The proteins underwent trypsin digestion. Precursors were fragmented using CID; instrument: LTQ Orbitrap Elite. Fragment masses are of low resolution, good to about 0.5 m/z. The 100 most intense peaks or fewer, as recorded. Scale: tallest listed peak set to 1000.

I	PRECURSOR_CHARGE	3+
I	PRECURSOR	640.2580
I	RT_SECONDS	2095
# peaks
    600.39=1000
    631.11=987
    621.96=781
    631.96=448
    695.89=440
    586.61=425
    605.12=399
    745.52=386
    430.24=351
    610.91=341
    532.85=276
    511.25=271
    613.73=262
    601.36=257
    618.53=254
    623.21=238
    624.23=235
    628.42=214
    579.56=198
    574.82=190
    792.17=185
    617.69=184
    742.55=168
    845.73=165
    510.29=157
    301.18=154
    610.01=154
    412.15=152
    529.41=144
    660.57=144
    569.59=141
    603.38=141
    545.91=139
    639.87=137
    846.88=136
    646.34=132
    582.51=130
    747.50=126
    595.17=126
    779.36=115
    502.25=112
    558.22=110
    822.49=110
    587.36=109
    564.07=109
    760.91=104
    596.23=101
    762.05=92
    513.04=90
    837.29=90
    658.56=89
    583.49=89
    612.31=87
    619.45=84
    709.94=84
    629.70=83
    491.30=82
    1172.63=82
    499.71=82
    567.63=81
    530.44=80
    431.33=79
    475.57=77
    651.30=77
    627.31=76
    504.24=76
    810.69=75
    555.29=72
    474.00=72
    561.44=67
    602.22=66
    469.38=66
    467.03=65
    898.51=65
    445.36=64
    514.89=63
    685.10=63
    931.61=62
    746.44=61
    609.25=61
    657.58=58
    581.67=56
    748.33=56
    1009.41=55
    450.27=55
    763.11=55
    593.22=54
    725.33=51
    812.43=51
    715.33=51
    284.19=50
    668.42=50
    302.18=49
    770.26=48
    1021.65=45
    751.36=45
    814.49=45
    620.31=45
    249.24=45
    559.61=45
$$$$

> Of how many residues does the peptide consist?
Residue count: 17.

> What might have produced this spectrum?
C[+57.0215]C[+57.0215]AADDKEAC[+47.9847]FAVEGPK
Estimated confidence: 0.85
Not ruled out: anything else - 0.15

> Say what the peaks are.
284.19 y3-NH3+, 301.18 y3+, 412.15 y4-H2O+, 430.24 y4+, 431.33 y4+ iso1, 502.25 b9-H2O++, 511.25 b9++ or y5-H2O+, 529.41 y5+, 586.61 b10++, 600.39 y6+, 601.36 y6+ iso1, 613.73 y11++, 660.57 b11++, 695.89 b12++, 745.52 b13++, 747.50 y7+, 748.33 y7+ iso1, 898.51 y8+

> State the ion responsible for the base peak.
The ion y6+ accounts for m/z 600.39: the last 6 residues (AVEGPK), charge 1+.